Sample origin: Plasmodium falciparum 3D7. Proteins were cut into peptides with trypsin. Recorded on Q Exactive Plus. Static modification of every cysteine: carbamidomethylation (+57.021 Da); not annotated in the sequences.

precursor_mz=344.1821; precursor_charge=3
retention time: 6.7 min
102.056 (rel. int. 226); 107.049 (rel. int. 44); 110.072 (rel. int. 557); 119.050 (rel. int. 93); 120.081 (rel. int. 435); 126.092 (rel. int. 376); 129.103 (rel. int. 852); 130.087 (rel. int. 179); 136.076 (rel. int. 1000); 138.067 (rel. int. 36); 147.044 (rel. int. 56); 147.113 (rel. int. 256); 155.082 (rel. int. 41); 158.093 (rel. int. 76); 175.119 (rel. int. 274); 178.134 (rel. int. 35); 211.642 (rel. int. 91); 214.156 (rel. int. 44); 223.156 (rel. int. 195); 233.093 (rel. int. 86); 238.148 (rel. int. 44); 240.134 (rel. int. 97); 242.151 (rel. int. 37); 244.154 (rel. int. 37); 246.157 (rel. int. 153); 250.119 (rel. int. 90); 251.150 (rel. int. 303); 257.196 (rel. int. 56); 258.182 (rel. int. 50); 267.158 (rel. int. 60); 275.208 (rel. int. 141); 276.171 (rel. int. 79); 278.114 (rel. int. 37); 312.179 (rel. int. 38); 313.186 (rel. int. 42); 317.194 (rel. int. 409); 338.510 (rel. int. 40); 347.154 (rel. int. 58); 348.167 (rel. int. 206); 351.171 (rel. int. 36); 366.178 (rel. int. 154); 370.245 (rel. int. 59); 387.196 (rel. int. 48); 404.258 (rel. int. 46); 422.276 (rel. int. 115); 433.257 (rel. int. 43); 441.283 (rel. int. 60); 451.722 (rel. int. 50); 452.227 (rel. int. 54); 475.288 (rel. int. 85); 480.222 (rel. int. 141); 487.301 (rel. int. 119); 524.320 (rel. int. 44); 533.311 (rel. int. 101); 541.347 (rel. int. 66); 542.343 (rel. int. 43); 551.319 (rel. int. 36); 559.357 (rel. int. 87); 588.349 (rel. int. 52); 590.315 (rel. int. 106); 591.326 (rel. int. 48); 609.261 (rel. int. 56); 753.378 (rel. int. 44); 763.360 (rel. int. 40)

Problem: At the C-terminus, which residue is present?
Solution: Lysine, written K.

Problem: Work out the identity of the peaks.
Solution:
ion	m/z
immonium E	102.056
immonium H	110.072
immonium F	120.081
y1-H2O	129.103
y1-NH3	130.087
y1	147.113
y3(2+)	211.642
a2	223.156
b2	251.150
y2-H2O	257.196
y2-NH3	258.182
y4-H2O(2+)	267.158
y2	275.208
precursor-NH3(3+)	338.510
b3-H2O	348.167
b3	366.178
y3	422.276
a4	452.227
b4	480.222
y4-H2O	533.311
y4	551.319
b5	609.261
y6-NH3	763.360

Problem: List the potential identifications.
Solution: HLDNEFKK
Posterior probability: 0.99
Other possibilities: none

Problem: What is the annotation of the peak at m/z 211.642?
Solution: That's y3(2+) at m/z 211.642, in other words the last 3 residues (FKK), charge 2+.

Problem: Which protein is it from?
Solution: Secreted ookinete protein, putative (PF3D7_0721700, Q8IBN4), residues 30 to 37.

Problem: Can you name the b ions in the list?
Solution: b2, b3, b4 and b5.